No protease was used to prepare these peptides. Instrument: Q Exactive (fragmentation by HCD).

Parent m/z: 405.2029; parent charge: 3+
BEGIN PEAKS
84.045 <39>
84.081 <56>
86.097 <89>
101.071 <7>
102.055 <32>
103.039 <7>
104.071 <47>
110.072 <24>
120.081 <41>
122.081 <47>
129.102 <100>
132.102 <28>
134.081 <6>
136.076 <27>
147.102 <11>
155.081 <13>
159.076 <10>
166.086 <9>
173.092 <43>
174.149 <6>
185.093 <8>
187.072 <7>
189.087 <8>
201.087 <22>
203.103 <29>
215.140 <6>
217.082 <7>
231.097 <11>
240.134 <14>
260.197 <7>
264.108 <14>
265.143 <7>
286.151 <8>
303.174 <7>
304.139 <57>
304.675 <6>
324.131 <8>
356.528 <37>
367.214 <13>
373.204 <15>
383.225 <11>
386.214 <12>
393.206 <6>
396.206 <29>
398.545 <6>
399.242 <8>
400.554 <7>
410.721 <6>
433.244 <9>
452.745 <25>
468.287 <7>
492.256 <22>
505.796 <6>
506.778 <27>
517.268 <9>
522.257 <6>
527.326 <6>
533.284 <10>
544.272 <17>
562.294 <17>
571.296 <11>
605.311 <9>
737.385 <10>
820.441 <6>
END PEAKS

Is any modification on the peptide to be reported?
No.

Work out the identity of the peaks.
y1 132.102 | y2 260.197 | y5 605.311 | y7 820.441 | y7^2 410.721 | y8^2 492.256 | b2 231.097 | a2 203.103 | Imm-E-H2O 84.045 | Imm-K-NH3 84.081 | Imm-L/I 86.097 | Imm-E 102.055 | Imm-Y 136.076

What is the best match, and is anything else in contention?
TEYSKSEEKL, very strong

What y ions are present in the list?
y1, y2, y5, y7 and y8.

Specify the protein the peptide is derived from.
Telomere-associated protein RIF1 (RIF1, Q5UIP0), residues 2089 to 2098.